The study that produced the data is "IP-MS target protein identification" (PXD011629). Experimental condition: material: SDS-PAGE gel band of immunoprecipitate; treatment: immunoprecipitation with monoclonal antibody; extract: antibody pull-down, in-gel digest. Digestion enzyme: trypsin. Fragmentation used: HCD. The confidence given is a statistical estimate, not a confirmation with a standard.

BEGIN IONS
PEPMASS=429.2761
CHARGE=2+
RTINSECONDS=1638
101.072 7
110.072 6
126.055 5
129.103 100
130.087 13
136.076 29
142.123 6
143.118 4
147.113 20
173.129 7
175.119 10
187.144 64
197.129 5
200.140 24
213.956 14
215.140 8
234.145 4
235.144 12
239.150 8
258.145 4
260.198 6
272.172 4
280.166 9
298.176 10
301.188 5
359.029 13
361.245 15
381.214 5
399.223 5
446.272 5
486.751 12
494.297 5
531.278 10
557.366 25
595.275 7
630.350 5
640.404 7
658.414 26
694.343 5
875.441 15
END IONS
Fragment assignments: 147.113 (y1 +K); 260.198 (y2 +L); 361.245 (y3 +T); 557.366 (y5 +PV); 658.414 (y6 +T); 200.140 (b2 +AK); 301.188 (b3 +T); 129.103 (y1-H2O); 130.087 (y1-NH3); 640.404 (y6-H2O); 381.214 (b4-NH3); 280.166 (int TPV-H2O); 298.176 (int TPV); 399.223 (int TPVT)
Peptide candidates:
  AKTPVTLK [very high]
Mods: none
Elemental formula: C39H72N10O11
Share of listed intensity explained: 50%
Backbone bonds with an ion: 5 of 7
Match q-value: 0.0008
Taxon: Homo sapiens
Measured neutral mass: 856.538 Da
Stretches of unproven order: A1-K2, P4-V5